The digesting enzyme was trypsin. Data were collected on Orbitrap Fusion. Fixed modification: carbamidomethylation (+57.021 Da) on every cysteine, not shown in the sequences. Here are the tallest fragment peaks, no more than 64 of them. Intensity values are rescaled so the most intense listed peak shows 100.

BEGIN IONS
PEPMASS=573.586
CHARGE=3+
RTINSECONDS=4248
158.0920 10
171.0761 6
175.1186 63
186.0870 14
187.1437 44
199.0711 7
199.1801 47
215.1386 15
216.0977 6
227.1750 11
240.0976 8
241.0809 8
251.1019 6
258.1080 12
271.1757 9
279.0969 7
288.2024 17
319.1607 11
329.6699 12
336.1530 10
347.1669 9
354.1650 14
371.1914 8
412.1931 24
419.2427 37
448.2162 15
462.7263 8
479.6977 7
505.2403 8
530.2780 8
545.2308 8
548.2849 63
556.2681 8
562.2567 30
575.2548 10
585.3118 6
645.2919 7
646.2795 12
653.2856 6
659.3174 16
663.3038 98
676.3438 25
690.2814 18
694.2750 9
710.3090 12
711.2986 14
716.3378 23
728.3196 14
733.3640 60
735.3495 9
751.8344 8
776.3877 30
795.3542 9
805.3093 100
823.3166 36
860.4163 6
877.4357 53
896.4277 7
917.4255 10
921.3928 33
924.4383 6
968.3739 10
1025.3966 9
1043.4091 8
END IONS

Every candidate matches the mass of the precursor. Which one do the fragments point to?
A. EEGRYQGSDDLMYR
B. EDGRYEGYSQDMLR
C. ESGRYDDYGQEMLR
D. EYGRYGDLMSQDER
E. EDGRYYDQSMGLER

ESGRYDDYGQEMLR, choice C. b and y ion matches: 2 for A, 4 for B, 11 for C, 2 for D and 2 for E.

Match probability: 99%
Fragment matches: {"y1-NH3": 158.0920, "y1": 175.1186, "internal-GQ": 186.0870, "b2-H2O": 199.0711, "internal-YD-CO": 251.1019, "y2-NH3": 271.1757, "internal-YD": 279.0969, "y2": 288.2024, "y5-H2O(2+)": 329.6699, "b4-H2O": 412.1931, "y3": 419.2427, "y4-H2O": 530.2780, "y4": 548.2849, "b5-H2O": 575.2548, "y5-NH3": 659.3174, "y5": 676.3438, "b6-H2O": 690.2814, "y6-NH3": 716.3378, "y6": 733.3640, "y12(2+)": 751.8344, "y13(2+)": 795.3542, "b7-H2O": 805.3093, "b7": 823.3166, "y7": 896.4277, "b8-H2O": 968.3739, "b9-H2O": 1025.3966, "b9": 1043.4091}
Likely co-fragmented peptide: QELANDGITITNTGDR, 3+, precursor 573.28. Ions: b2 258.1080, y3 347.1669, b3 371.1914, y4 448.2162, b5 556.2681, y5 562.2567, y6 663.3038, b7 728.3196, y7 776.3877, y8 877.4357